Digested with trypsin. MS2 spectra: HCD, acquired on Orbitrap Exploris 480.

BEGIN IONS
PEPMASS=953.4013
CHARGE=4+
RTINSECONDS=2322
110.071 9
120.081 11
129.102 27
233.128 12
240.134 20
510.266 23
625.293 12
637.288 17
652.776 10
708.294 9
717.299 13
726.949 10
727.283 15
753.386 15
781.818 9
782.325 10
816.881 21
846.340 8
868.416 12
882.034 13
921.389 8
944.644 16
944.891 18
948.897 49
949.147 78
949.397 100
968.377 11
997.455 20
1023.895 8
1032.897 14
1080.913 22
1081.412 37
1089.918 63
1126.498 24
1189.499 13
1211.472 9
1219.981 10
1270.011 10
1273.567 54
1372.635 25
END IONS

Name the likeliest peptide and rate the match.
EKEEEHQEQHEEEEDENPYVFEEDKDFSTR - 0.98

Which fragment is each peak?
- 110.071: H immonium
- 120.081: F immonium
- 240.134: b2-H2O
- 510.266: y4
- 625.293: y5
- 637.288: y10²⁺
- 652.776: b10²⁺
- 708.294: b11-H2O²⁺
- 717.299: b11²⁺
- 726.949: b17³⁺
- 727.283: b17³⁺+i
- 753.386: y6
- 781.818: b12²⁺
- 782.325: b6
- 816.881: y13²⁺
- 846.340: b13²⁺
- 868.416: y7
- 882.034: y21³⁺
- 948.897: p-H2O⁴⁺
- 949.147: p-NH3⁴⁺
- 949.397: p-NH3⁴⁺+i
- 968.377: b15²⁺
- 997.455: y8
- 1023.895: b16-H2O²⁺
- 1032.897: b16²⁺
- 1080.913: b17-H2O²⁺
- 1081.412: b17-NH3²⁺
- 1089.918: b17²⁺
- 1126.498: y9
- 1189.499: y19²⁺
- 1211.472: b19-NH3²⁺
- 1219.981: b19²⁺
- 1273.567: y10
- 1372.635: y11

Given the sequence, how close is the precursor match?
The error is +0.9 ppm relative to the theoretical m/z of 953.4004.

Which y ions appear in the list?
y4, y5, y6, y7, y8, y9, y10, y11, y13, y19 and y21.

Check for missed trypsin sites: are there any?
n = 2; after K2 and K25.

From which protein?
Cupin type-1 domain-containing protein (GLYMA_02G145700, I1JF86, Glycine max), residues 98 to 127; it is shared, with other genes numbering 2.